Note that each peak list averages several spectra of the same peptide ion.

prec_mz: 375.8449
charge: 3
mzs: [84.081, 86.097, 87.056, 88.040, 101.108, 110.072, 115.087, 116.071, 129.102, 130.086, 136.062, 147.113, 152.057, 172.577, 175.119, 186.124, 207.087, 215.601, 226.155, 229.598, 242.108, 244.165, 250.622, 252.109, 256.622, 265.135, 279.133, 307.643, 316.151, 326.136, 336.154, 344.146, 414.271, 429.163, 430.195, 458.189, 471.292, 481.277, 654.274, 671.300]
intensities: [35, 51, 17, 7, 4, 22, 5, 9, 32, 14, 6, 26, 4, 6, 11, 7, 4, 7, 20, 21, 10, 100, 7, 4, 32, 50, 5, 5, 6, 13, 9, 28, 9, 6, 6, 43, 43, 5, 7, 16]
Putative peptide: SH[Phospho]HNVGGLPK, 90%
Modifications: phosphorylation on H2; Bonds covered: 4 of 9; Protein match: GMP synthase [glutamine-hydrolyzing] (guaA, P04079); Residues: 357-366; Residues the ladder does not order: S1-V5, G7-L8
Peak assignments: 147.11: y(1) +K, 244.17: y(2) +P, 414.27: y(4) +GL, 471.29: y(5) +G, 129.10: y(1)-H2O, 130.09: y(1)-NH3, 226.16: y(2)-H2O, 84.08: Imm-K-NH3, 86.10: Imm-L/I, 87.06: Imm-N, 101.11: Imm-K, 110.07: Imm-H

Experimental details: The sample was prepared from Escherichia coli. The spectra were recorded with HCD fragmentation.